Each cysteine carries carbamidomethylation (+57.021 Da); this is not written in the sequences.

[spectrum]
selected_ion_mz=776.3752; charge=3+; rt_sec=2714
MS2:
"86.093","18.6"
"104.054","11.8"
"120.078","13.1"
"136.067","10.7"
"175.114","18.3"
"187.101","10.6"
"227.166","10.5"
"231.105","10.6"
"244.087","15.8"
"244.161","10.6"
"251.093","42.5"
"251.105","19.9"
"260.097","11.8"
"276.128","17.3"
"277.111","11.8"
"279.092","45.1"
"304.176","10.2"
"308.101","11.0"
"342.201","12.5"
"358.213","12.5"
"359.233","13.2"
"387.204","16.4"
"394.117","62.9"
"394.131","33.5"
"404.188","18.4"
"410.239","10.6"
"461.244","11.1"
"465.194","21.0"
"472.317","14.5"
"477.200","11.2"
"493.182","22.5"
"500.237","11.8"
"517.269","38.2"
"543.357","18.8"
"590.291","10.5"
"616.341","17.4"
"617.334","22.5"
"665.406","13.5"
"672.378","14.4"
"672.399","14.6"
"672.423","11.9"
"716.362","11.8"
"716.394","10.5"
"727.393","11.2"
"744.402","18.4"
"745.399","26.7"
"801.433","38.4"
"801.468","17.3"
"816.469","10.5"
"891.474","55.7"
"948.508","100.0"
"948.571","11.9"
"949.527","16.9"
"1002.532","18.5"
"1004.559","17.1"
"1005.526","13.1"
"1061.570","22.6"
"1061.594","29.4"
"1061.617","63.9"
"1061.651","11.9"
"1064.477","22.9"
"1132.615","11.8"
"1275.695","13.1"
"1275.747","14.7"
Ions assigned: 104.054 = imm(M); 120.078 = imm(F); 387.204 = b3+; 404.188 = y3+; 500.237 = y4-NH3+; 517.269 = y4+; 616.341 = y5+; 744.402 = y6+; 891.474 = y7+; 1004.559 = y8+; 1064.477 = b9+; 1132.615 = y9+
ID: IICFEQDSAMQIFQVLNDR
Posterior probability: 99%
Modified residues: only the fixed ones; Formula: C101H159N27O32S2; Error: -2.1 ppm; Backbone bonds with an ion: 9 of 18; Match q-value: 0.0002; Neutral mass: 2326.104 Da; Residues the ladder does not order: I1-C3, F4-A9, N17-R19

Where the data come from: Sample conditions: organism: Helicobacter pylori. Enzyme: trypsin.